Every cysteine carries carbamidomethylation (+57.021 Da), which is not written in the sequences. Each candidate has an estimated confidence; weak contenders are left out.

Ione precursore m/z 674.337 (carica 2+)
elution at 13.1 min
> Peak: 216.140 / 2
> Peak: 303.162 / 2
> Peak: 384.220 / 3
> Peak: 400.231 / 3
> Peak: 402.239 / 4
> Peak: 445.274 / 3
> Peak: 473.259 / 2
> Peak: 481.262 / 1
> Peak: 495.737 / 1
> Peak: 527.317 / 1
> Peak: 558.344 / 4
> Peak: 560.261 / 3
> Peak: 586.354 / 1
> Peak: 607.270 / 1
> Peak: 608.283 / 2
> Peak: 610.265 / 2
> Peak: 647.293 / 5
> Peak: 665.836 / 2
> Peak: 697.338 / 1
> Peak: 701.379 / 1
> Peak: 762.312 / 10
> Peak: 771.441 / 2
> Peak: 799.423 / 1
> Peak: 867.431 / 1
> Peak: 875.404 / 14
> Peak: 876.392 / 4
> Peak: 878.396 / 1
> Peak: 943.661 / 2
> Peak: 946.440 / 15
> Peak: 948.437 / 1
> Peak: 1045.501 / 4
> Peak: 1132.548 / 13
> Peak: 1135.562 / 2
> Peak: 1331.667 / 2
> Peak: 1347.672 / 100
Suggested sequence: SKSVALDSCPQR, 0.99
Modifications: only the fixed ones | Elemental formula: C54H94N18O20S | Monoisotopic mass: 1346.6612 Da | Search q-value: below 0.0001 | From protein: Small ribosomal subunit protein uS12 (rpsL, A5FMY5) | Order taken from the database: S1-K2, Q11-R12
Ions assigned: [(303.162, "b3"), (384.220, "b4-H2O"), (400.231, "y3"), (402.239, "b4"), (560.261, "y4"), (586.354, "b6"), (647.293, "y5"), (665.836, "prec-NH3 2+"), (701.379, "b7"), (762.312, "y6"), (875.404, "y7"), (946.440, "y8"), (948.437, "b9"), (1045.501, "b10"), (1132.548, "y10"), (1347.672, "prec")]

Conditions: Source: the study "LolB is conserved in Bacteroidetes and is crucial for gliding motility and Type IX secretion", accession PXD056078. The material is from Flavobacterium johnsoniae. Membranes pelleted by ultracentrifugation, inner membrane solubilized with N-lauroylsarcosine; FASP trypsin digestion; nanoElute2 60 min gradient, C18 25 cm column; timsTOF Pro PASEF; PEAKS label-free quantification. Protein digestion was performed with trypsin. MS instrument: timsTOF Pro.